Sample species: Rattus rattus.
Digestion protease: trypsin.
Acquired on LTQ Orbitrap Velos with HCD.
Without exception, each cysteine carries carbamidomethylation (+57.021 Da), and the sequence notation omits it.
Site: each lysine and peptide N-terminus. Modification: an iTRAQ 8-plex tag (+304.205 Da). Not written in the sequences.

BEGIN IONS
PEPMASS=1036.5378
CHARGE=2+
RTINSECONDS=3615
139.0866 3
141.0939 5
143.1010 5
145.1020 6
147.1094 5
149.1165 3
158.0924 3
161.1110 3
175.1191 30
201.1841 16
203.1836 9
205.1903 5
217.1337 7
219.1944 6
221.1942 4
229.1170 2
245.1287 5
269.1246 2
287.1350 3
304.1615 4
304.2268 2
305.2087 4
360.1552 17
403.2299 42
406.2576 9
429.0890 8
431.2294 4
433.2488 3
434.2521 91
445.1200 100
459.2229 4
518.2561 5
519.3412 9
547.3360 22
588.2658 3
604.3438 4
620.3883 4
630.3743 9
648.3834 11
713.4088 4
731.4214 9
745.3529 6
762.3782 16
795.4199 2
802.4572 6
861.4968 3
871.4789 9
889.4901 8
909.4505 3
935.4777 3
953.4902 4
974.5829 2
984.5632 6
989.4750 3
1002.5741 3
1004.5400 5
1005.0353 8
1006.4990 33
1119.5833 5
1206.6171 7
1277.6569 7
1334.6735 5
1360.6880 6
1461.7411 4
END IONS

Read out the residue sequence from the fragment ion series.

The precursor is at m/z 1036.5378, its charge is 2+, and its neutral mass is 2071.061 Da.

y ladder, starting at 19.018 for water plus a proton, read from the C-terminus:
y1 175.1191: +156.1013 = R
y2 304.1615: +129.0424 = E
y3 403.2299: +99.0684 = V
y4 518.2561: +115.0262 = D
y6 762.3782: +244.1221 = a mass that would fit F + P, or L/I + M
y7 909.4505: +147.0723 = F
y8 1006.4990: +97.0485 = P
y9 1119.5833: +113.0843 = L/I
y10 1206.6171: +87.0338 = S
y11 1277.6569: +71.0398 = A
Gap between the last y ion and the whole peptide (MH+): 794.41 = residues not identified by this step

Here is the b series, read from the N-terminus and starting from a proton (1.007):
b1 434.2521: +433.2448 = E with the terminal +304.21
b2 547.3360: +113.0839 = L/I
b3 648.3834: +101.0474 = T
b4 795.4199: +147.0365 = M(+15.99)
b6 953.4902: +158.0703 = a mass that would fit A + S, or G + T

The steps fix ELTM(+15.99)ASLPF[244.1221 Da]DVER, where a mass stands for residues that they leave open. L = Leu or Ile.

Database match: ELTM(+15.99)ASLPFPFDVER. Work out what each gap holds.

PF accounts for the 244.1221 gap (calc. 244.121).
Whole peptide: calculated 2071.060 Da, measured 2071.061.

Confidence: 99%
Explained peaks: 434.2521 (b1) | 403.2299 (y3) | 1006.4990 (y8) | 175.1191 (y1) | 547.3360 (b2) | 360.1552 (int(PFD)) | 762.3782 (y6) | 648.3834 (b3) | 630.3743 (b3-H2O) | 406.2576 (a1) | 731.4214 (b4-CH4SO) | 519.3412 (a2) | 889.4901 (b6-CH4SO) | 1005.0353 (precursor-CH4SO++ M+1) | 1277.6569 (y11) | 1206.6171 (y10) | 217.1337 (int(PF-CO)) | 802.4572 (b5-CH4SO) | 1360.6880 (y12-CH4SO) | 745.3529 (y6-NH3) | 1004.5400 (precursor-CH4SO++) | 1119.5833 (y9) | 518.2561 (y4) | 245.1287 (int(PF)) | 304.1615 (y2) | 459.2229 (int(PFDV)) | 305.2087 (intact tag) | 953.4902 (b6) | 620.3883 (a3) | 1461.7411 (y13-CH4SO) | 158.0924 (y1-NH3) | 588.2658 (int(PFDVE)) | 989.4750 (y8-NH3) | 1002.5741 (b7-CH4SO) | 935.4777 (b6-H2O) | 909.4505 (y7) | 287.1350 (y2-NH3) | 795.4199 (b4) | 229.1170 (int(VE))